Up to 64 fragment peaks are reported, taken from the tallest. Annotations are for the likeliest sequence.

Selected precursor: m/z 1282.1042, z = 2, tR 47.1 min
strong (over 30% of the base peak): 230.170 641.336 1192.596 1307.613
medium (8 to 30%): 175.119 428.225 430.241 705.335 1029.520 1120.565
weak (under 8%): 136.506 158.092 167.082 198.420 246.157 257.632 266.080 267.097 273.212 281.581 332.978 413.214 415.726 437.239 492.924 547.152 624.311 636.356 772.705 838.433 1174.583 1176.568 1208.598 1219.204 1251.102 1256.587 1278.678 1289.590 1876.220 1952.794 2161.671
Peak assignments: 175.119 = y1 +R; 246.157 = y2 +A; 430.241 = y4 +PS; 705.335 = y7 +GAM(ox); 1256.587 = y12; 1029.520 = b6; 1307.613 = b8 +YD; 158.092 = y1-17; 413.214 = y4-17; 641.336 = y7-64; 1192.596 = y12-64; 1174.583 = b7-18; 1289.590 = b8-18; 437.239 = int(PPLE); 230.170 = whole tag
Peptide call: (tmt)-SPWSNK(succ)YDPPLEDGAM(ox)PSAR (prob. 40%); else something else (prob. 60%)
Neutral mass: 2562.194 Da

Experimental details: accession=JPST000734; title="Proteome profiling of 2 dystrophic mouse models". The sample was obtained from Mus musculus. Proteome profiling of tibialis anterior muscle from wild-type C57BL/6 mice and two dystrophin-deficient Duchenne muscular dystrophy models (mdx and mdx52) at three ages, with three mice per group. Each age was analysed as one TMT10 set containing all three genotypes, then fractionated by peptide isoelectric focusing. Experimental condition: strain: C57BL/6 background; material: tibialis anterior muscle; health: mixed: healthy and Duchenne muscular dystrophy models; time: 80 weeks of age; multiplexed genotypes: wild type, mdx, mdx52 (3 mice each); fraction: IEF fraction 12. Cleavage enzyme: trypsin. The fragmentation method was HCD, and the measurements were made on Q Exactive.